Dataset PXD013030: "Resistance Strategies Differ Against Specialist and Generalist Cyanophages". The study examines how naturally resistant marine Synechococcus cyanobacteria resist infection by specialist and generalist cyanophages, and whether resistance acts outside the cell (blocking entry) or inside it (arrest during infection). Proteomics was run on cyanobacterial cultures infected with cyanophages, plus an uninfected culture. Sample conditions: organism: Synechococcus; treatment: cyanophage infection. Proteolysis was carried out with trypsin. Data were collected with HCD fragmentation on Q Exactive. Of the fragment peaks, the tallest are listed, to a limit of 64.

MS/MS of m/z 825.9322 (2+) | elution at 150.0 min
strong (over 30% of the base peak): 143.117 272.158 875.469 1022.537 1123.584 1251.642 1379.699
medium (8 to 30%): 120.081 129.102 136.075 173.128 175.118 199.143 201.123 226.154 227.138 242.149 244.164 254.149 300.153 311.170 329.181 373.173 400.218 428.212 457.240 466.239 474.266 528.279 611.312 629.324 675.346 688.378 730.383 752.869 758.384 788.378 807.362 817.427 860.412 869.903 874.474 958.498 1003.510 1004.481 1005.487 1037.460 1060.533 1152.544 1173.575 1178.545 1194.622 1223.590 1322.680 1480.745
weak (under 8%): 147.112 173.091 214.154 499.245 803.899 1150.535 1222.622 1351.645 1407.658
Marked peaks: 120.081 immonium F | 136.075 immonium Y | 143.117 a1 | 173.091 AT internal | 175.118 y1 | 214.154 QI-CO internal | 242.149 QI internal | 244.164 a2 | 254.149 b2-H2O | 272.158 b2 | 311.170 b3-H2O | 329.181 b3 | 400.218 b4 | 457.240 b5 | 466.239 y3 | 528.279 b6 | 611.312 b7-H2O | 629.324 b7 | 758.384 b8-H2O | 875.469 y7 | 1022.537 y8 | 1123.584 y9 | 1194.622 y10 | 1251.642 y11 | 1322.680 y12 | 1379.699 y13 | 1480.745 y14
Top candidate: (+57.02)-ITGAGATFPAQIYQR - 0.80
Measured neutral mass: 1649.850 Da